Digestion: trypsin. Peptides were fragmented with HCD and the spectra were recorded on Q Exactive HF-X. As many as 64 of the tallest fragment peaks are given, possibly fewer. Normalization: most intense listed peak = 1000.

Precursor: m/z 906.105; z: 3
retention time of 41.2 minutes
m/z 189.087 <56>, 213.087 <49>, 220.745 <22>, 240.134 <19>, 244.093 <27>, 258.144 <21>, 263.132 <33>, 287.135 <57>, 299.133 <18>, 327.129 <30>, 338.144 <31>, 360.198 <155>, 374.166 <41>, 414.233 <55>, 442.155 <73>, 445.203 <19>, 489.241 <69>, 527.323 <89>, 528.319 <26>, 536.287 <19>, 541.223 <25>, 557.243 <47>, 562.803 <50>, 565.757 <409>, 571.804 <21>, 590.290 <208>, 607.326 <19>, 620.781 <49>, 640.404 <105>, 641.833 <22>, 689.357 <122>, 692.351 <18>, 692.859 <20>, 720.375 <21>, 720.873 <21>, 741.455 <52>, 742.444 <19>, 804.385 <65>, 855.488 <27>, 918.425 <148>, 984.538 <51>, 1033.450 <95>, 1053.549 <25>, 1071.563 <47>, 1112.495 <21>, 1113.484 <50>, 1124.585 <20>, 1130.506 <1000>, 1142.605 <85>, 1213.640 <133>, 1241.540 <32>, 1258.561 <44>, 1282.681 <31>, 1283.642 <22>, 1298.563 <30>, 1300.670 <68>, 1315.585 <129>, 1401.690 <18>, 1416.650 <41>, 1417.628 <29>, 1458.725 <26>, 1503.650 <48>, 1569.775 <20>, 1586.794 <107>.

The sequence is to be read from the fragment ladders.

With m/z 906.105 and charge 3+, the precursor has a neutral mass of 2715.293 Da.

y ions, from the C-terminus, starting at water plus a proton (19.018):
y 360.198: +341.180 = a stretch of undetermined residues
y 489.241: +129.043 = E
y 590.290: +101.049 = T
y 689.357: +99.067 = V
y 804.385: +115.028 = D
y 918.425: +114.040 = N
y 1033.450: +115.025 = D
y 1130.506: +97.056 = P
y 1258.561: +128.055 = Q
y 1315.585: +57.024 = G
y 1416.650: +101.065 = T
From the last y ion to the whole peptide (MH+): 1299.65 = a stretch of undetermined residues

b ions in order from the N-terminus, measured from a proton (1.007):
b2 258.144: +257.137 = a gap that fits E + K, or R + T (order open)
b 414.233: +156.089 = a gap that fits R, or G + V (order open)
b 527.323: +113.090 = L/I
b 640.404: +113.081 = L/I
b 741.455: +101.051 = T
b 855.488: +114.033 = N
b 984.538: +129.050 = E
b 1071.563: +87.025 = S
b 1142.605: +71.042 = A
b 1213.640: +71.035 = A
b 1300.670: +87.030 = S
b 1458.725: +158.055 = a gap that fits A + S, or G + T (order open)
b 1586.794: +128.069 = Q

Putting the steps together: <257.137><156.089>LLTNESAASTGQPDNDVTE<341.180>. This is not a full sequence. Read L as L or I.

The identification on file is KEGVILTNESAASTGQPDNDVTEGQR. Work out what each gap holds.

257.137 = KE (calculated 257.138)
156.089 = GV (calculated 156.090)
341.180 = GQR (calculated 341.181)
Calculated mass 2715.295 Da; observed 2715.293 Da.

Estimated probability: 0.99
Fragment ions:
- 189.087: internal ST
- 213.087: internal PD
- 240.134: b(2)-H2O+
- 244.093: internal NE
- 258.144: b(2)+
- 287.135: y(5)-NH3++
- 327.129: internal PDN
- 360.198: y(3)+
- 374.166: internal STGQ
- 414.233: b(4)+
- 442.155: internal PDND
- 489.241: y(4)+
- 527.323: b(5)+
- 536.287: b(10)++
- 541.223: internal PDNDV
- 557.243: y(10)-NH3++
- 562.803: b(11)-H2O++
- 565.757: y(10)++
- 571.804: b(11)++
- 590.290: y(5)+
- 607.326: b(12)++
- 620.781: y(11)-H2O++
- 640.404: b(6)+
- 641.833: b(13)-H2O++
- 689.357: y(6)+
- 692.351: b(14)-H2O++
- 692.859: b(14)-NH3++
- 720.873: b(15)-H2O++
- 741.455: b(7)+
- 804.385: y(7)+
- 855.488: b(8)+
- 918.425: y(8)+
- 984.538: b(9)+
- 1033.450: y(9)+
- 1053.549: b(10)-H2O+
- 1071.563: b(10)+
- 1112.495: y(10)-H2O+
- 1113.484: y(10)-NH3+
- 1124.585: b(11)-H2O+
- 1130.506: y(10)+
- 1142.605: b(11)+
- 1213.640: b(12)+
- 1241.540: y(11)-NH3+
- 1258.561: y(11)+
- 1282.681: b(13)-H2O+
- 1283.642: b(13)-NH3+
- 1298.563: y(12)-NH3+
- 1300.670: b(13)+
- 1315.585: y(12)+
- 1416.650: y(13)+
- 1458.725: b(15)+
- 1503.650: y(14)+
- 1569.775: b(16)-NH3+
- 1586.794: b(16)+